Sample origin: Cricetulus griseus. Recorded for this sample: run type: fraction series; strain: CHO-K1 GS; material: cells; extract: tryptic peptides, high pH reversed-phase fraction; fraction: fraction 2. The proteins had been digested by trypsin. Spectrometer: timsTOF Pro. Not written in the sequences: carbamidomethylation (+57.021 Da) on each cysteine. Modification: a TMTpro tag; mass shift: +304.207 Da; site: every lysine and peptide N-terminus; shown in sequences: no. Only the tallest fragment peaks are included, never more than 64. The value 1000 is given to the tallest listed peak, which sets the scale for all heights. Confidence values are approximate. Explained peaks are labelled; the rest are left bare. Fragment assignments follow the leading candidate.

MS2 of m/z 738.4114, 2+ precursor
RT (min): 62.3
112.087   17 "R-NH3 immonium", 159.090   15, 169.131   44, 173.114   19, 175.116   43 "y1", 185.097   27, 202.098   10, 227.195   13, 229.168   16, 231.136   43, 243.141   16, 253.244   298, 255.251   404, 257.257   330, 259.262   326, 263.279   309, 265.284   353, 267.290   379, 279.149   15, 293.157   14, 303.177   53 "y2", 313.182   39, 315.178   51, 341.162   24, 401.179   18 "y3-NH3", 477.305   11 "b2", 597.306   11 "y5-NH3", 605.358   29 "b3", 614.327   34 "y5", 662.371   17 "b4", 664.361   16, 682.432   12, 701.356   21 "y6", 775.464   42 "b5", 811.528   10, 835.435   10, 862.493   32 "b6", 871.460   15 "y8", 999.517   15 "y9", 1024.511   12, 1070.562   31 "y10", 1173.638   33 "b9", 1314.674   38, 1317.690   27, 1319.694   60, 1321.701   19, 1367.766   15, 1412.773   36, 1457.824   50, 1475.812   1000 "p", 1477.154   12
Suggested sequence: TAQGLSPVDQR [fairly confident]
Modifications: only the fixed ones
Chemical formula: C56[13C]7H107N17[15N]2O21
Theoretical neutral mass: 1474.8064 Da
Precursor mass error: +1.2 ppm
Explained intensity: 32%
Bond coverage: 8 of 10
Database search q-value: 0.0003
Order taken from the database: P7-D9